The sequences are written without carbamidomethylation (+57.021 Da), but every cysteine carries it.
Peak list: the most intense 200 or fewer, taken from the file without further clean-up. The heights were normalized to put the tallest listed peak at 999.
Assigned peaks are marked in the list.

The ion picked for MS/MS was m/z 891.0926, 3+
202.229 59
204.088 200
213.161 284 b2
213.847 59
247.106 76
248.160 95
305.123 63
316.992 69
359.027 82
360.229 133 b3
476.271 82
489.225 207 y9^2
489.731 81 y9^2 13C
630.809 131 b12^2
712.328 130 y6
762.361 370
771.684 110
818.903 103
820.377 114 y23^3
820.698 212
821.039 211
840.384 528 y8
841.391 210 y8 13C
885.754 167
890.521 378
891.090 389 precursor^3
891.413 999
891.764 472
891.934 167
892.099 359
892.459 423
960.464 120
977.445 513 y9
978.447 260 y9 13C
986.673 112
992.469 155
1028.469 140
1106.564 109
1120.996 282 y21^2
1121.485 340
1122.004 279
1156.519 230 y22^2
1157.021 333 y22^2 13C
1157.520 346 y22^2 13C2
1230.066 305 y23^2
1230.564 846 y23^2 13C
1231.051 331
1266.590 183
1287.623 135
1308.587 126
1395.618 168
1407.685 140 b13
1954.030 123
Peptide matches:
1) VLFAGEATNPTHFSTVHGASETGYR and a sodium ion in place of a proton (+21.982 Da), position not fixed by the fragments (about even)
Observed mass: 2670.256 Da

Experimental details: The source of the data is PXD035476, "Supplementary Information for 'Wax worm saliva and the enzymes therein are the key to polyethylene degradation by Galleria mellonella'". The sample was taken from Galleria mellonella. The study asks whether wax worm (Galleria mellonella larva) saliva and its enzymes oxidize and depolymerize polyethylene. Saliva proteins were profiled by shotgun proteomics, and fractions from size exclusion and ion exchange chromatography were analysed to narrow down candidate oxidases. Saliva diluted in Tris-Cl/NaCl/DTT/glycerol buffer; tryptic peptides separated on Easy-nLC 1000 with PepMap C18 (15 cm), 60 min gradient; Q Exactive HF, data-dependent top-15 HCD, positive mode; Sequest/Proteome Discoverer search. Sample details: material: saliva; time: larva; medium: beeswax. The protein sample was treated with trypsin for digestion. Spectra were acquired on Q Exactive HF.